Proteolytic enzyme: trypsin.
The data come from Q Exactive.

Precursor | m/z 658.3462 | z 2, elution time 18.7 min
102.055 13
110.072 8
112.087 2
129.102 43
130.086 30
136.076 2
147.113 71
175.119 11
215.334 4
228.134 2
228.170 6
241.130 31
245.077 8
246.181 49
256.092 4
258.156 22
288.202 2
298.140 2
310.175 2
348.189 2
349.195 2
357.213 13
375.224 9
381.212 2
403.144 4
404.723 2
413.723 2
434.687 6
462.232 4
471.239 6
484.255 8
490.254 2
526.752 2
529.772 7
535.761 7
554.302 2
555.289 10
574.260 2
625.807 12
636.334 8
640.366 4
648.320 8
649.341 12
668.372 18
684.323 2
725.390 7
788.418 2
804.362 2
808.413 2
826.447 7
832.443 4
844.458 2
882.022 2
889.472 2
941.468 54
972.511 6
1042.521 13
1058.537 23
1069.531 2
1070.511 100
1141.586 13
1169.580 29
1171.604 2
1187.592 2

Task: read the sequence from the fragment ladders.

In neutral form, the 2+ precursor at m/z 658.3462 has a mass of 1314.678 Da.

The y ladder begins at 19.018 (water plus a proton) and is read from the C-terminus:
y1 147.113: +128.095 = K
y2 246.181: +99.068 = V
y3 375.224: +129.043 = E
y4 490.254: +115.030 = D
y6 648.320: +158.066 = possibly A + S, or G + T (order not shown)
y8 832.443: +184.123 = possibly A + L/I (order not shown)
y10 1058.537: +226.094 = possibly E + P (order not shown)
Remaining mass between the last y ion and MH+: 257.15 = possibly E + K, or R + T (order not shown)

b ladder from the N-terminus, baseline proton = 1.007:
b2 258.156: +257.149 = possibly E + K, or R + T (order not shown)
b4 484.255: +226.099 = possibly E + P (order not shown)
b5 555.289: +71.034 = A
b6 668.372: +113.083 = L/I
b7 725.390: +57.018 = G
b8 826.447: +101.057 = T
b9 941.468: +115.021 = D
b10 1070.511: +129.043 = E
b11 1169.580: +99.069 = V
MH+ - H2O - last b ion: 128.09 = K

Together the steps give [257.149 Da][226.099 Da]ALGTDEVK, with each open stretch written as its mass. Read L as L or I.

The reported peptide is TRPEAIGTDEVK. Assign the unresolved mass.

257.149 = TR (calculated 257.149)
226.099 = PE (calculated 226.095)
The peptide's calculated mass is 1314.678 Da.

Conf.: 0.99
Fragment annotation: 102.055 is imm. E, 112.087 is imm. R-NH3, 129.102 is y1-H2O+, 130.086 is y1-NH3+, 147.113 is y1+, 228.170 is y2-H2O+, 241.130 is b2-NH3+, 245.077 is int DE, 246.181 is y2+, 258.156 is b2+, 298.140 is int PEA, 357.213 is y3-H2O+, 375.224 is y3+, 403.144 is int GTDE, 404.723 is b8-H2O++, 413.723 is b8++, 462.232 is b9-H2O++, 471.239 is b9++, 484.255 is b4+, 490.254 is y4+, 526.752 is b10-H2O++, 529.772 is y10++, 535.761 is b10++, 555.289 is b5+, 648.320 is y6+, 649.341 is parent-H2O++, 668.372 is b6+, 725.390 is b7+, 826.447 is b8+, 832.443 is y8+, 941.468 is b9+, 1042.521 is a10+, 1058.537 is y10+, 1070.511 is b10+, 1141.586 is a11+, 1169.580 is b11+